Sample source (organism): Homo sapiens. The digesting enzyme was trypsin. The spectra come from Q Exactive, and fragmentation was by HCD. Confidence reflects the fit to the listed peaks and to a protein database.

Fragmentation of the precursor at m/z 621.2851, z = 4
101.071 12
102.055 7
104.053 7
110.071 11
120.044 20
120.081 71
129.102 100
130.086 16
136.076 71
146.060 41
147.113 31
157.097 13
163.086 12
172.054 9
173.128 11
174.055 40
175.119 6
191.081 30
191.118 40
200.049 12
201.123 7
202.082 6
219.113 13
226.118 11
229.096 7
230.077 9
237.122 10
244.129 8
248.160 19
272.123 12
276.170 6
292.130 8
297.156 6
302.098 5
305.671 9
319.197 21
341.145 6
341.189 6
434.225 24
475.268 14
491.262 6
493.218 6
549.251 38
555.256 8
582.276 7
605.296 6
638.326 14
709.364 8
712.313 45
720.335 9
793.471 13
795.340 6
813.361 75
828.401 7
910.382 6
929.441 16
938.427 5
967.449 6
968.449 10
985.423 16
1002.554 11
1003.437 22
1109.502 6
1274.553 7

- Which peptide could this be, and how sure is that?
  AFKQYANDNGVDGVW[Trp->Kynurenin]TYDDATK
Estimated confidence: 0.90
Not ruled out: n/a

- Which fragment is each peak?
  147.113  y1
248.160  y2
319.197  y3
434.225  y4
549.251  y5
712.313  y6
813.361  y7
1003.437  y8
1274.553  y11
219.113  b2
475.268  b4
638.326  b5
709.364  b6
938.427  b8
1109.502  b10
555.256  b10 2+
129.102  y1-H2O
130.086  y1-NH3
985.423  y8-H2O
493.218  y8-H2O 2+
191.118  a2
157.097  internal GV
202.082  internal ND-CO
230.077  internal ND
272.123  internal GVD
276.170  internal FK
292.130  internal QY
302.098  internal DDA
491.262  internal KQYA
101.071  immonium Q
120.081  immonium F
136.076  immonium Y

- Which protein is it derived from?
  Immunoglobulin G-binding protein G (spg, P06654, Streptococcus sp.), residues 325 to 346.

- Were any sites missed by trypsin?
  Count: 1. Location: after K3.

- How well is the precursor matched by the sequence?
  m/z (calc) = 621.2844; error = +1.1 ppm.

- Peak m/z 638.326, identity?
  Peak at m/z 638.326, assigned b5: the first 5 residues (AFKQY), charge 1+.